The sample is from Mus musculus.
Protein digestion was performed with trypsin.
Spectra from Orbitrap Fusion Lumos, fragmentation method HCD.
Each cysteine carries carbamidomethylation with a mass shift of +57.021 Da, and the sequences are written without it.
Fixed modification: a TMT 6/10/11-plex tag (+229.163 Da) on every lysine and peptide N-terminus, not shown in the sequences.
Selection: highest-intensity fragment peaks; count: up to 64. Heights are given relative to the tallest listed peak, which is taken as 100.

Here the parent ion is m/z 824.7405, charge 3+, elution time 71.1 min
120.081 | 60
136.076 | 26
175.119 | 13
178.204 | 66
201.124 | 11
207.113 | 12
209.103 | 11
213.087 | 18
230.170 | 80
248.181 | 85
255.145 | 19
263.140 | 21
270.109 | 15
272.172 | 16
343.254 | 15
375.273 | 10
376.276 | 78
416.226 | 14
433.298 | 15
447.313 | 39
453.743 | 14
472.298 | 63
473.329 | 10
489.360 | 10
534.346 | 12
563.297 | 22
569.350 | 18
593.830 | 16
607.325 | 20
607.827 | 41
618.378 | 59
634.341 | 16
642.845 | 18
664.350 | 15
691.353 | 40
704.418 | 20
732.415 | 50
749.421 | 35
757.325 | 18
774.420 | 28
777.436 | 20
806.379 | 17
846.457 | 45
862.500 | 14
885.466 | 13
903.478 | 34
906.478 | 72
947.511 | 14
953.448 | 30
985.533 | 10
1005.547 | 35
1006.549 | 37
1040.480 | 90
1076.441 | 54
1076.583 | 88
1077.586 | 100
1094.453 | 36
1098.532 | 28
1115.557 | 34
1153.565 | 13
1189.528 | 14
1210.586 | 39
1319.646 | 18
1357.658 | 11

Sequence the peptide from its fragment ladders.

The precursor appears at m/z 824.7405 with charge 3+; its neutral mass is 2471.200 Da.

y series, read from the C-terminus, beginning at water plus a proton (19.018):
y1 175.119: +156.101 = R
y2 272.172: +97.053 = P
y4 416.226: +144.054 = tentatively G + S, order unknown
y5 563.297: +147.071 = F
y6 691.353: +128.056 = Q
y7 806.379: +115.026 = D
y8 953.448: +147.069 = F
y9 1040.480: +87.032 = S
y10 1153.565: +113.085 = L/I
y11 1210.586: +57.021 = G
y12 1357.658: +147.072 = F
What is left from the last y ion to MH+: 1114.55 = a gap of unknown composition

b series, N-terminal residue first, counted from a proton (1.007):
b1 343.254: +342.247 = L/I with the terminal +229.16
b2 472.298: +129.044 = E
b3 569.350: +97.052 = P
b4 732.415: +163.065 = Y
b5 846.457: +114.042 = N
b6 903.478: +57.021 = G
b8 1115.557: +212.079 = tentatively D + P, order unknown
b10 1319.646: +204.089 = tentatively F + G, order unknown

Putting the steps together: LEPYNG[gap 212.079]FGLSFDQF[gap 144.054]PR. This is not a full sequence. L stands for leucine or isoleucine, which have the same mass.

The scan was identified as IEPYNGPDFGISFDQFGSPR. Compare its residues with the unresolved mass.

212.079 Da is PD, whose residues add up to 212.080.
144.054 Da is GS, whose residues add up to 144.053.
Calculated mass 2471.196 Da; observed 2471.200 Da.

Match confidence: 0.99
Matched peaks: imm. F 120.081, imm. Y 136.076, y1 175.119, intact tag 230.170, y2-NH3 255.145, int(GPD) 270.109, y2 272.172, b1 343.254, y4 416.226, b2 472.298, y5 563.297, b3 569.350, y6 691.353, a4 704.418, b4 732.415, y7 806.379, b5 846.457, b6-H2O 885.466, b6 903.478, y8 953.448, y9 1040.480, b8-NH3 1098.532, b8 1115.557, y10 1153.565, y11 1210.586, b10 1319.646, y12 1357.658